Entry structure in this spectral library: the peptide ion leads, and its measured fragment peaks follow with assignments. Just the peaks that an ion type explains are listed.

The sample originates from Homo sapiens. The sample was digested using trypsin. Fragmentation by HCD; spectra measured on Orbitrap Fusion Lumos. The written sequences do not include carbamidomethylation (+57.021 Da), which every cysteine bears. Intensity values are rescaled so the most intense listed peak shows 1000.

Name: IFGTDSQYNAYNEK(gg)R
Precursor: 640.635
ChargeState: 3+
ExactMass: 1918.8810
MZ: [175.118, 233.165, 261.160, 361.138, 417.258, 546.300, 660.344, 693.825, 823.406, 830.371, 894.440, 903.900, 991.465, 1008.488, 1154.522, 1171.550]
h: [167, 983, 280, 100, 146, 207, 749, 113, 778, 210, 600, 131, 147, 1000, 133, 718]
annotation: ["y1", "a2", "b2", "int. GTDS", "y2", "y3", "y4", "y10^2", "y5", "y13^2", "y6", "y14^2", "y7-NH3", "y7", "y8-NH3", "y8"]
Chance of being right: 99%

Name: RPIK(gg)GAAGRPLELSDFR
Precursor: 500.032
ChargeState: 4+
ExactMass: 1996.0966
MZ: [254.161, 305.196, 322.187, 341.200, 349.234, 360.706, 367.246, 502.297, 524.246, 544.292, 595.321, 630.838, 637.339, 666.360, 680.902, 694.870]
h: [301, 125, 1000, 366, 109, 605, 281, 129, 156, 135, 139, 556, 96, 370, 170, 930]
annotation: ["b2", "b4^2", "y2", "b9^3", "b3-H2O", "b6-NH3^2", "b3", "b9-H2O^2", "y4", "y14^3", "y10^2", "y11^2", "y5", "y12^2", "b12^2", "y13^2"]
Chance of being right: 99%